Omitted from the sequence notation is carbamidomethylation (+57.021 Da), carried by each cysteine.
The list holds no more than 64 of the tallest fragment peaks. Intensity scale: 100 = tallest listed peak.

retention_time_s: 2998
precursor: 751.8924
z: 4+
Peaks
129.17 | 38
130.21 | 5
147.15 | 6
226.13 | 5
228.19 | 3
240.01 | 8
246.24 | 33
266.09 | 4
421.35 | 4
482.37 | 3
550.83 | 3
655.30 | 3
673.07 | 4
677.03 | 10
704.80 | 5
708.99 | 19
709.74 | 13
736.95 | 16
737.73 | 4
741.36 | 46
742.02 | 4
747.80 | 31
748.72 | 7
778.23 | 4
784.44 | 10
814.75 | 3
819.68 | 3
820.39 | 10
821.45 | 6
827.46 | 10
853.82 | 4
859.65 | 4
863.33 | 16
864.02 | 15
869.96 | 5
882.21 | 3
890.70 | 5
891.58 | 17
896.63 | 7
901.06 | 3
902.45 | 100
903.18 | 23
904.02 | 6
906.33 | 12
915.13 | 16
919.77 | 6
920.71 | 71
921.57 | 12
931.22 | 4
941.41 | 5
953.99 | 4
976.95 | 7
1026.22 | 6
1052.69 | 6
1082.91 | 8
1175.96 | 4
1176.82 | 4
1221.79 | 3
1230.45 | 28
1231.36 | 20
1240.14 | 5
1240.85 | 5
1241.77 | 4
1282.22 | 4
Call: EK[+43.0058]PQEGEIVAVGPGARDEQGRVNALDVK (more likely than not) / [+43.0058]-EKPQEGEIVAVGPGARDEQGRVNALDVK (less likely)
Interpreted peaks for the leading candidate:
147.15	y1+
246.24	y2+
863.33	y16++
891.58	y17++
1026.22	y20++
1175.96	y23++
784.44	y23+++
1240.14	y24++
827.46	y24+++
902.45	y26+++
655.30	b5+
421.35	b7++
1230.45	b23++
920.71	b26+++
129.17	y1-H2O+
228.19	y2-H2O+
741.36	y7-NH3+
864.02	y25-H2O+++
708.99	b14-H2O++
747.80	prec-H2O++++

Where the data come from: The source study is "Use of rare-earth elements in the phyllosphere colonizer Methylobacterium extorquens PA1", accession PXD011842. Sample origin: Methylorubrum extorquens PA1. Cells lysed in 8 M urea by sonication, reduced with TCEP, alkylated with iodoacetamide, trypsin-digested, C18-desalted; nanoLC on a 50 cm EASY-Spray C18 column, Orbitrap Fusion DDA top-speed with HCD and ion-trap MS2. The sample: strain: PA1; material: bacterial cells. Protein digestion was performed with trypsin. The instrument in this experiment was Orbitrap Fusion; ions were fragmented by HCD. Fragment m/z values are accurate only to about 0.5.